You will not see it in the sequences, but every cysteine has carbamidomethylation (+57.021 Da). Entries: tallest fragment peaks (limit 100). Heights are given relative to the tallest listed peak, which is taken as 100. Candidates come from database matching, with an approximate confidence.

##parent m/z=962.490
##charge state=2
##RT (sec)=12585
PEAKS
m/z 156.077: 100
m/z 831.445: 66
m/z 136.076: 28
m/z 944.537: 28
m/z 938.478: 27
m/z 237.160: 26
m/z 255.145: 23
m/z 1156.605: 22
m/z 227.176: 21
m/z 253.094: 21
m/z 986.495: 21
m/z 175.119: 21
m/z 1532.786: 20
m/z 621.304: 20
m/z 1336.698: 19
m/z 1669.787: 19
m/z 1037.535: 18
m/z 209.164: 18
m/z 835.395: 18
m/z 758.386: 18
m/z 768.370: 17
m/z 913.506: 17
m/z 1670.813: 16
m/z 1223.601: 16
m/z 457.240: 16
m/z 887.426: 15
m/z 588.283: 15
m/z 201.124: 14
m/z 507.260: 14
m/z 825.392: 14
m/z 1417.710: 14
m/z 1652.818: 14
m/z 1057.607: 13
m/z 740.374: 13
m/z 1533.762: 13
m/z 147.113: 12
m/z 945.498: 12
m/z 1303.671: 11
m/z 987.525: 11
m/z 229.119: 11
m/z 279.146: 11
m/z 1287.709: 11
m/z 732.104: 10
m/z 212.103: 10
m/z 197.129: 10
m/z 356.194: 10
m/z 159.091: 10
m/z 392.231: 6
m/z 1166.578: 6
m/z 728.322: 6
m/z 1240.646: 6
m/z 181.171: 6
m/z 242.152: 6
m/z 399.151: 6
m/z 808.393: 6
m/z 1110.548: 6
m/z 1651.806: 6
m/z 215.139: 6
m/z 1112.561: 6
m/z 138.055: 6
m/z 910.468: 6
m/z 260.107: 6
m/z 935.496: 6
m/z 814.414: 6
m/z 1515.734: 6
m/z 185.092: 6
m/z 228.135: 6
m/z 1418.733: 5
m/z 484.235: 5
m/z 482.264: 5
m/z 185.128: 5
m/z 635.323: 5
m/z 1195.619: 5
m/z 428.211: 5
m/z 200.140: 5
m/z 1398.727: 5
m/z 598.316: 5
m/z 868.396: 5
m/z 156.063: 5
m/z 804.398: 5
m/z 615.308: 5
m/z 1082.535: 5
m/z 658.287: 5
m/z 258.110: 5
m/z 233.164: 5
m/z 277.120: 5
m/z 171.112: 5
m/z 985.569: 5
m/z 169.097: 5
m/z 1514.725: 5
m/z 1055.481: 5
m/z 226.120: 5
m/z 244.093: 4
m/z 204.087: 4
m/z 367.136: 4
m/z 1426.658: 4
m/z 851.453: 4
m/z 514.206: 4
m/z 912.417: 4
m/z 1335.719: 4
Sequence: (+42.01)-VIHDNFGIVEGLMTTVH [99%]
Formula: C86H134N22O26S
Calculated monoisotopic mass: 1922.9560 Da
Matched intensity: 52%
Neutral mass: 1922.965 Da
Order not fixed by the main ion series: V1-I2
Fragment annotation: 156.077 y1, 171.112 internal GI, 201.124 internal TV, 227.176 a2, 229.119 internal VE, 237.160 b2-18, 253.094 internal HD, 255.145 y2, 356.194 y3, 367.136 internal HDN, 392.231 b3, 457.240 y4, 507.260 b4, 514.206 internal HDNF, 588.283 y5, 621.304 b5, 740.374 y7-18, 758.386 y7, 768.370 b6, 825.392 b7, 835.395 y15^2+, 887.426 y8, 938.478 b8, 986.495 y9, 1037.535 b9, 1156.605 y11, 1166.578 b10, 1195.619 a11, 1223.601 b11, 1303.671 y12, 1336.698 b12, 1417.710 y13, 1514.725 y14-18, 1515.734 y14-17, 1651.806 b15-18, 1652.818 b15-17, 1669.787 y15

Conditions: The sample comes from Homo sapiens. The sample: strain: OVISE; material: cultured cells; genotype: ARID1A mutant with tet-inducible wild-type ARID1A; treatment: vehicle (DMSO); time: 96 h; medium: RPMI 1640 with 10% fetal calf serum. Frag. method: HCD.